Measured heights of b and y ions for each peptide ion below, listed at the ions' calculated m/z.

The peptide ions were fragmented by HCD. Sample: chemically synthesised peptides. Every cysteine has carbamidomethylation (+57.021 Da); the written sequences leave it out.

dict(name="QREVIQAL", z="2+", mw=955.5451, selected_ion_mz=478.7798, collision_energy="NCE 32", peakList={132.10: (519, "y1"), 203.14: (410, "y2"), 257.14: (60, "b4++"), 285.17: (40, "b2"), 313.68: (80, "b5++"), 331.20: (30, "y3"), 377.71: (80, "b6++"), 413.23: (30, "b7++"), 414.21: (100, "b3"), 513.28: (719, "b4"), 626.36: (999, "b5"), 754.42: (709, "b6"), 825.46: (240, "b7")})

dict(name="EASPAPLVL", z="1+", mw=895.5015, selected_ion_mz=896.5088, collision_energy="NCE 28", peakList={231.17: (100, "y2"), 288.12: (40, "b3"), 344.25: (10, "y3"), 385.17: (30, "b4"), 441.31: (999, "y4"), 456.21: (140, "b5"), 512.34: (30, "y5"), 553.26: (30, "b6"), 609.40: (430, "y6"), 666.35: (170, "b7"), 696.43: (110, "y7"), 765.41: (240, "b8")})

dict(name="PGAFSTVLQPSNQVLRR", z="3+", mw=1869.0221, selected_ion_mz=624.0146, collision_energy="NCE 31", peakList={155.08: (260, "b2"), 175.12: (70, "y1"), 226.12: (400, "b3"), 373.19: (80, "b4"), 460.22: (30, "b5"), 485.28: (90, "y8++"), 549.31: (60, "y9++"), 605.85: (220, "y10++"), 655.39: (170, "y11++"), 660.34: (20, "b7"), 705.91: (300, "y12++"), 749.43: (859, "y13++"), 822.96: (589, "y14++"), 858.48: (440, "y15++"), 886.99: (999, "y16++"), 969.56: (40, "y8")})

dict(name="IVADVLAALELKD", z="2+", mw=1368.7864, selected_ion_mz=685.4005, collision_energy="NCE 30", peakList={213.16: (819, "b2"), 262.14: (160, "y2"), 284.20: (130, "b3"), 375.22: (110, "y3"), 399.22: (360, "b4"), 498.29: (280, "b5"), 504.27: (100, "y4"), 611.38: (70, "b6"), 617.35: (120, "y5"), 682.41: (30, "b7"), 688.39: (200, "y6"), 753.45: (50, "b8"), 759.42: (350, "y7"), 872.51: (430, "y8"), 971.58: (140, "y9"), 995.58: (50, "b10"), 1086.60: (230, "y10"), 1157.64: (999, "y11"), 1256.71: (120, "y12")})

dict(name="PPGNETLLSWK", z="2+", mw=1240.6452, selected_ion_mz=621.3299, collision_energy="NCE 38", peakList={147.11: (999, "y1"), 195.11: (100, "b2"), 252.13: (80, "b3"), 333.19: (769, "y2"), 366.18: (240, "b4"), 420.22: (809, "y3"), 495.22: (400, "b5"), 533.31: (350, "y4"), 572.80: (519, "y10++"), 596.27: (350, "b6"), 646.39: (170, "y5"), 709.35: (639, "b7"), 747.44: (260, "y6"), 822.44: (410, "b8"), 876.48: (120, "y7"), 909.47: (290, "b9"), 990.53: (170, "y8"), 1047.55: (559, "y9"), 1095.55: (10, "b10"), 1144.60: (420, "y10")})

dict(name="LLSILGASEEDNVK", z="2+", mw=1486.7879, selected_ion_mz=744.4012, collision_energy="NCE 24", peakList={147.11: (30, "y1"), 227.18: (210, "b2"), 246.18: (10, "y2"), 314.21: (250, "b3"), 360.22: (30, "y3"), 427.29: (270, "b4"), 475.25: (30, "y4"), 531.26: (80, "y10++"), 540.38: (110, "b5"), 587.80: (30, "y11++"), 597.40: (20, "b6"), 604.29: (40, "y5"), 631.32: (50, "y12++"), 668.43: (20, "b7"), 687.86: (20, "y13++"), 733.34: (70, "y6"), 820.37: (230, "y7"), 891.41: (170, "y8"), 948.43: (999, "y9"), 1061.51: (460, "y10"), 1174.59: (70, "y11"), 1261.63: (230, "y12")})

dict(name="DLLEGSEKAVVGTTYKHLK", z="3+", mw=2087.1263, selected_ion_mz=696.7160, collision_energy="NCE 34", peakList={147.11: (370, "y1"), 229.12: (999, "b2"), 260.20: (185, "y2"), 342.20: (185, "b3"), 395.23: (37, "y6++"), 397.26: (351, "y3"), 471.24: (19, "b4"), 474.27: (74, "y8++"), 523.80: (55, "y9++"), 525.35: (111, "y4"), 571.31: (19, "b11++"), 650.34: (37, "b13++"), 672.90: (55, "y12++"), 688.41: (74, "y5"), 782.40: (37, "b15++"), 789.46: (130, "y6"), 809.45: (222, "y15++"), 873.97: (278, "y16++"), 930.51: (240, "y17++"), 943.47: (166, "b9"), 947.53: (407, "y8"), 1042.54: (92, "b10"), 1046.60: (240, "y9"), 1145.67: (148, "y10"), 1216.70: (148, "y11")})

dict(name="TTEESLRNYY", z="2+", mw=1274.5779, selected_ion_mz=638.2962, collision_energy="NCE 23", peakList={182.08: (390, "y1"), 203.10: (699, "b2"), 332.15: (140, "b3"), 345.14: (230, "y2"), 459.19: (80, "y3"), 461.19: (190, "b4"), 466.23: (180, "b8++"), 537.25: (230, "y8++"), 547.76: (589, "b9++"), 587.77: (160, "y9++"), 615.29: (400, "y4"), 661.30: (40, "b6"), 728.37: (210, "y5"), 815.40: (599, "y6"), 817.41: (200, "b7"), 931.45: (390, "b8"), 944.45: (579, "y7"), 1073.49: (999, "y8"), 1094.51: (300, "b9"), 1174.54: (50, "y9")})

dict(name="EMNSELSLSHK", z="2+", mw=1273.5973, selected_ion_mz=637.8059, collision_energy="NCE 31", peakList={147.11: (110, "y1"), 261.09: (280, "b2"), 284.17: (360, "y2"), 371.20: (500, "y3"), 375.13: (90, "b3"), 450.74: (110, "y8++"), 462.17: (60, "b4"), 484.29: (260, "y4"), 507.76: (270, "y9++"), 571.32: (999, "y5"), 573.28: (120, "y10++"), 591.21: (40, "b5"), 684.40: (999, "y6"), 704.29: (10, "b6"), 813.45: (500, "y7"), 900.48: (759, "y8"), 1014.52: (959, "y9"), 1128.50: (20, "b10"), 1145.56: (30, "y10")})

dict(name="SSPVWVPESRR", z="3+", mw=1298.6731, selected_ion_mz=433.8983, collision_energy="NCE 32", peakList={175.07: (130, "b2"), 175.12: (200, "y1"), 209.63: (150, "y3++"), 322.68: (470, "y5++"), 372.21: (190, "y6++"), 418.25: (50, "y3"), 465.25: (999, "y7++"), 514.79: (539, "y8++"), 547.29: (20, "y4"), 563.31: (480, "y9++"), 606.83: (10, "y10++"), 644.35: (390, "y5"), 743.42: (60, "y6"), 929.50: (40, "y7")})

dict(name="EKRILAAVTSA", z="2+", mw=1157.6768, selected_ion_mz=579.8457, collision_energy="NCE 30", peakList={177.09: (649, "y2"), 278.13: (500, "y3"), 391.75: (120, "b7++"), 441.28: (360, "b8++"), 491.81: (360, "b9++"), 535.32: (200, "b10++"), 640.41: (90, "b5"), 711.45: (90, "b6"), 782.49: (310, "b7"), 881.56: (999, "b8"), 982.60: (340, "b9")})